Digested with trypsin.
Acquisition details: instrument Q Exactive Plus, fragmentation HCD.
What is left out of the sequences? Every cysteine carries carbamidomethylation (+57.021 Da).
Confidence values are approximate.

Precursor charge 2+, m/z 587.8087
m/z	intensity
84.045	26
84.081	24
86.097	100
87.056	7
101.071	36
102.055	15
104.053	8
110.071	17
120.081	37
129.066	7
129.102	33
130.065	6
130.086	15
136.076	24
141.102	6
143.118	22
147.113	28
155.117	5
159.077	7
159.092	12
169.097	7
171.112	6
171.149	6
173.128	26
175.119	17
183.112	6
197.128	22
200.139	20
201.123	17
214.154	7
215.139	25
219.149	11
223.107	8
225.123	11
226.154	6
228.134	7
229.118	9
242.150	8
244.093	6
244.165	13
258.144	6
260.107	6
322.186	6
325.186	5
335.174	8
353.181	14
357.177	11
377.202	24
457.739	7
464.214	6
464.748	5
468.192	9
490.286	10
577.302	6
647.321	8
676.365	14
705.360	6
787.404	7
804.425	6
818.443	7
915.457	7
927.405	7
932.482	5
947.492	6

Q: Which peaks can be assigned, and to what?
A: y1 = 147.113; y3 = 335.174; y4 = 464.214; y5 = 577.302; y6 = 705.360; y6^2+ = 353.181; y7 = 818.443; b2 = 229.118; b3 = 357.177; y1-18 = 129.102; y1-17 = 130.086; y8-18^2+ = 464.748; a2 = 201.123; imm(E-18) = 84.045; imm(K-17) = 84.081; imm(L/I) = 86.097; imm(Q) = 101.071; imm(E) = 102.055; imm(M) = 104.053

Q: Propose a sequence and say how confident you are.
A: LDQLQLEGMK
Chance of being right: 0.99

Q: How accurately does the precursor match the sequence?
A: The expected m/z is 587.8105, making the error -3.0 ppm.

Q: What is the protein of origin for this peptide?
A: Calcium-independent phospholipase A2-gamma (Pnpla8, Q8K1N1), residues 721 to 730.

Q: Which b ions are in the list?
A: b2 and b3.